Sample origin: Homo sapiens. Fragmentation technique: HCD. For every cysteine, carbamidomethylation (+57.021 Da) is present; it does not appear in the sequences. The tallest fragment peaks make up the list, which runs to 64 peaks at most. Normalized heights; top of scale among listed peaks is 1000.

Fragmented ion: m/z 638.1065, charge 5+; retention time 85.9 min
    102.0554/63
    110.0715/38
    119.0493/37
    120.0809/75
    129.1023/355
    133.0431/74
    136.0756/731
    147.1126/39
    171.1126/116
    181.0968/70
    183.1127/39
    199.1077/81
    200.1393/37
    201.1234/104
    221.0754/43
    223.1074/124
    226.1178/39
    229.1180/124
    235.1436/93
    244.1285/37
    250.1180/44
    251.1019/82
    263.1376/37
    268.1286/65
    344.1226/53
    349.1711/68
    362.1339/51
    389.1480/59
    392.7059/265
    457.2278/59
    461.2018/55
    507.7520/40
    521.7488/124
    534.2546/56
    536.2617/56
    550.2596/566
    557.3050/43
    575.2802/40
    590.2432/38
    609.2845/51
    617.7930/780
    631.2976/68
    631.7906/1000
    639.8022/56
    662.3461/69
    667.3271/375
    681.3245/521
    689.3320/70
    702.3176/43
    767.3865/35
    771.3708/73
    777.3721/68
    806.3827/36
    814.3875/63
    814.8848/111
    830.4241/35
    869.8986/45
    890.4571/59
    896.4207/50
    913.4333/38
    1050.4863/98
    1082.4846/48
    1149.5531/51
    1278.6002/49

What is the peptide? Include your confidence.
{"IRRNEDEEGYVPTSYVEVCLDKNAKDS": "99%"}

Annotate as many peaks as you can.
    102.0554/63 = immonium E
    110.0715/38 = n/a
    119.0493/37 = n/a
    120.0809/75 = n/a
    129.1023/355 = n/a
    133.0431/74 = immonium C(cam)
    136.0756/731 = immonium Y
    147.1126/39 = n/a
    171.1126/116 = int. PT-CO
    181.0968/70 = int. PT-H2O
    183.1127/39 = n/a
    199.1077/81 = int. PT
    200.1393/37 = int. AK
    201.1234/104 = int. VE-CO
    221.0754/43 = y2+
    223.1074/124 = int. SY-CO
    226.1178/39 = n/a
    229.1180/124 = int. VE
    235.1436/93 = int. YV-CO
    244.1285/37 = int. DK
    250.1180/44 = n/a
    251.1019/82 = int. SY
    263.1376/37 = int. YV
    268.1286/65 = n/a
    344.1226/53 = n/a
    349.1711/68 = y3+
    362.1339/51 = n/a
    389.1480/59 = int. EVC
    392.7059/265 = b6++
    457.2278/59 = b7++
    461.2018/55 = n/a
    507.7520/40 = n/a
    521.7488/124 = b8++
    534.2546/56 = y5+
    536.2617/56 = n/a
    550.2596/566 = b9++
    557.3050/43 = n/a
    575.2802/40 = y10++
    590.2432/38 = n/a
    609.2845/51 = n/a
    617.7930/780 = n/a
    631.2976/68 = n/a
    631.7906/1000 = b10++
    639.8022/56 = y11++
    662.3461/69 = y6+
    667.3271/375 = n/a
    681.3245/521 = b11++
    689.3320/70 = y12++
    702.3176/43 = n/a
    767.3865/35 = n/a
    771.3708/73 = b13-H2O++
    777.3721/68 = y7+
    806.3827/36 = n/a
    814.3875/63 = y14++
    814.8848/111 = b14-H2O++
    830.4241/35 = n/a
    869.8986/45 = n/a
    890.4571/59 = y8+
    896.4207/50 = b7-NH3+
    913.4333/38 = n/a
    1050.4863/98 = y9+
    1082.4846/48 = b9-NH3+
    1149.5531/51 = y10+
    1278.6002/49 = y11+

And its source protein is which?
Formin-binding protein 1 (FNBP1, Q96RU3), residues 591 to 617.

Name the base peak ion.
The annotation at m/z 631.7906 is b10++, which stands for the first 10 residues (IRRNEDEEGY), charge 2+.

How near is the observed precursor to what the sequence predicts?
The computed m/z is 638.1060; the error is therefore +0.8 ppm.